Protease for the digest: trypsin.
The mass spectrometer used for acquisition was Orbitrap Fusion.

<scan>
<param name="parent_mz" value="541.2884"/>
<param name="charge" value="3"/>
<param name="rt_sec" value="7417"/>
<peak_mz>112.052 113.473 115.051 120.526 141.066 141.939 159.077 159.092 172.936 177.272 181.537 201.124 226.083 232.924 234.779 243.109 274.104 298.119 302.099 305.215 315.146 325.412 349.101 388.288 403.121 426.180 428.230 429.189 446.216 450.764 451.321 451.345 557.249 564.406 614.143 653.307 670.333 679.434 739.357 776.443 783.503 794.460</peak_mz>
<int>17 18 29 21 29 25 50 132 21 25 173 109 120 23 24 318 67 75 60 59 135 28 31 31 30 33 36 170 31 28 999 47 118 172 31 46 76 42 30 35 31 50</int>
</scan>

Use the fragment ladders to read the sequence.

The precursor at m/z 541.2884, charge 3+, has a neutral mass of 1620.843 Da.

y ladder (C-terminus first), start = water + proton (19.018):
y1 451.321: +432.303 = K(+304.21)
y2 564.406: +113.085 = L/I
y3 679.434: +115.028 = D
y4 794.460: +115.026 = D
End of the y ladder to MH+: 827.39 = unidentified residues

b ladder, starting at 1.007 for a proton, read from the N-terminus:
b2 243.109: +242.102 = a gap, perhaps N + Q
b3 429.189: +186.080 = W
b4 557.249: +128.060 = Q
b5 670.333: +113.084 = L/I

From b 670.333, y 794.460 and the neutral mass: 158.06 = a gap, perhaps A + S, or G + T

That gives (242.102 Da)WQL(158.06 Da)DDLK[+304.2071]; these steps do not settle the rest. Leu and Ile weigh the same, so both are written L.

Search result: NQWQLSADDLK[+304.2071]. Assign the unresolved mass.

Gap 242.102 -> NQ (242.102)
Gap 158.06 -> SA (158.069)
The whole peptide comes to 1620.843 Da, against 1620.843 measured.

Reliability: 99%
Interpreted peaks: 141.066 [SA-H2O internal], 159.077 [SA internal], 159.092 [imm(W)], 201.124 [LS internal], 226.083 [b2-NH3], 243.109 [b2], 274.104 [SAD internal], 302.099 [ADD internal], 305.215 [tag ion], 315.146 [QW internal], 428.230 [WQL internal], 429.189 [b3], 451.321 [y1], 557.249 [b4], 564.406 [y2], 653.307 [b5-NH3], 670.333 [b5], 679.434 [y3], 739.357 [b6-H2O], 776.443 [y4-H2O], 794.460 [y4]